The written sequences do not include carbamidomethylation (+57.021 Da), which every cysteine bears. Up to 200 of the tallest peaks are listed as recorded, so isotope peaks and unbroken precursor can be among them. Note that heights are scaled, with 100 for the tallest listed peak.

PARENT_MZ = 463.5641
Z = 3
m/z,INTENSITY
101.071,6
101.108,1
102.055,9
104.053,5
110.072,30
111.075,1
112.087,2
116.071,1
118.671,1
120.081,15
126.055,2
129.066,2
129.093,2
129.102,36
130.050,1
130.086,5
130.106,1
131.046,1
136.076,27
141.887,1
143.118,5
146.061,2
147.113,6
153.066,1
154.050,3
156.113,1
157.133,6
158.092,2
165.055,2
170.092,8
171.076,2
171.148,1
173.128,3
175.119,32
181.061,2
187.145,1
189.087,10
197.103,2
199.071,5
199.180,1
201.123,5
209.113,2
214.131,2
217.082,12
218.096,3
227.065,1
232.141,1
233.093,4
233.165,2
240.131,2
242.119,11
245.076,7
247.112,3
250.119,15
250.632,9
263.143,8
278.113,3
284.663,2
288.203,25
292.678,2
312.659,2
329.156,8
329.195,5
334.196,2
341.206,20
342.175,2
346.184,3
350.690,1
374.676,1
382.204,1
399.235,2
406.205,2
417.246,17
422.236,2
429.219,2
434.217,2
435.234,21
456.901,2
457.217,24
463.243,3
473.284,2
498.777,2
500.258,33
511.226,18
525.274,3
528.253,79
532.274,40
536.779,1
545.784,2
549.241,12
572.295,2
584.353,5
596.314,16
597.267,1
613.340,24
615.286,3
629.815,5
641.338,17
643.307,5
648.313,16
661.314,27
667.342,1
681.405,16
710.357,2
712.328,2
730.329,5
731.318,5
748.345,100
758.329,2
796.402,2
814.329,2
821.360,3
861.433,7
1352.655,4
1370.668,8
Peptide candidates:
- GRDQALSEDELR: 99%
Modifications: none; Monoisotopic mass: 1387.6692 Da; Cleavages seen: 10 of 11; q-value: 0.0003; From protein: Arginine--tRNA ligase, cytoplasmic (NEMVEDRAFT_v1g229489, A7S644); Protein positions: 409-420; Neutral mass: 1387.670 Da; Order taken from the database: G1-R2
Fragment ions:
m/z 175.119: y_1 +R
m/z 288.203: y_2 +L
m/z 417.246: y_3 +E
m/z 532.274: y_4 +D
m/z 661.314: y_5 +E
m/z 748.345: y_6 +S
m/z 374.676: y_6++
m/z 861.433: y_7 +L
m/z 214.131: b_2 +GR
m/z 329.156: b_3 +D
m/z 457.217: b_4 +Q
m/z 528.253: b_5 +A
m/z 641.338: b_6 +L
m/z 158.092: y_1-NH3
m/z 399.235: y_3-H2O
m/z 643.307: y_5-H2O
m/z 731.318: y_6-NH3
m/z 197.103: b_2-NH3
m/z 511.226: b_5-NH3
m/z 312.659: b_6-NH3++
m/z 710.357: b_7-H2O
m/z 429.219: a_4
m/z 500.258: a_5
m/z 613.340: a_6
m/z 173.128: int. LS-CO
m/z 189.087: int. SE-CO
m/z 199.071: int. SE-H2O
m/z 201.123: int. LS
m/z 217.082: int. SE
m/z 227.065: int. ED-H2O
m/z 245.076: int. ED
m/z 101.071: imm Q
m/z 102.055: imm E
m/z 112.087: imm R-NH3

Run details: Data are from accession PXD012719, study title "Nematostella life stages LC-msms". Source species: Nematostella vectensis. Digest: trypsin. Measured on Q Exactive. Where isotope peaks gave a fragment's charge, it was converted to its singly charged m/z.